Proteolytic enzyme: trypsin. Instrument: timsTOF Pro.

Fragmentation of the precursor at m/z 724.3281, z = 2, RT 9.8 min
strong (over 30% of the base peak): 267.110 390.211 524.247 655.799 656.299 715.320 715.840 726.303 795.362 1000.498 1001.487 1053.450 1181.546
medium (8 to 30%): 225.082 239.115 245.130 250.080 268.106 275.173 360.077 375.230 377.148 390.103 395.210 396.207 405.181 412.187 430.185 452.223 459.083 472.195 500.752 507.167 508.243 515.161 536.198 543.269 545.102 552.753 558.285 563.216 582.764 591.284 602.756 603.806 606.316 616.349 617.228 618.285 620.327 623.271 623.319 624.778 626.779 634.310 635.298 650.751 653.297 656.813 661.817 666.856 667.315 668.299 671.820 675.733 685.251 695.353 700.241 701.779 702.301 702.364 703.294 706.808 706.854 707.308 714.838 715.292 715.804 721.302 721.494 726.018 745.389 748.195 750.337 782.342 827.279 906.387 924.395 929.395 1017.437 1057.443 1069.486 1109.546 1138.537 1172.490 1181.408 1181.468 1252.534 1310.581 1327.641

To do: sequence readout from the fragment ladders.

The precursor appears at m/z 724.3281 with charge 2+; its neutral mass is 1446.642 Da.

Starting from water plus a proton (19.018), the y series reads from the C-terminus:
y? 390.211: +371.193 = residues not identified by this step
y? 795.362: +405.151 = residues not identified by this step
y? 924.395: +129.033 = E
y? 1053.450: +129.055 = E
y? 1181.546: +128.096 = K
y? 1310.581: +129.035 = E
How far from the last y ion to MH+? 137.07 = H

b series, N-terminal residue first, counted from a proton (1.007):
b2 267.110: +266.103 = a mass that would fit E + H
b3 395.210: +128.100 = K
b4 524.247: +129.037 = E
b5 653.297: +129.050 = E
b6 782.342: +129.045 = E
b7 929.395: +147.053 = F
b9 1172.490: +243.095 = a mass that would fit D + Q, or E + N, or G + W
Final b -> MH+ less water: 257.15 = a mass that would fit E + K, or R + T

Given the precursor mass, the b ion at 929.395 and the y ion at 390.211 break bonds that are 129.05 apart: E
Given the precursor mass, the b ion at 1172.490 and the y ion at 390.211 break bonds that are 114.04 apart: N

Combined: HEKEEEFEN(257.15 Da). These steps give only the mass of each gap.

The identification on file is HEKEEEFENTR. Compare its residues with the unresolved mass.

- TR: calculated 257.149, observed 257.15
Calculated mass 1446.638 Da; observed 1446.642 Da.

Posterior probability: 99%
Peak annotations:
- 239.12: a2
- 267.11: b2
- 390.21: y3
- 395.21: b3
- 524.25: b4
- 582.76: y9-NH3^2
- 591.28: y9^2
- 653.30: b5
- 655.80: y10^2
- 715.32: precursor-H2O^2
- 715.80: precursor-NH3^2
- 782.34: b6
- 795.36: y6
- 906.39: y7-H2O
- 924.40: y7
- 929.40: b7
- 1053.45: y8
- 1172.49: b9
- 1181.55: y9
- 1310.58: y10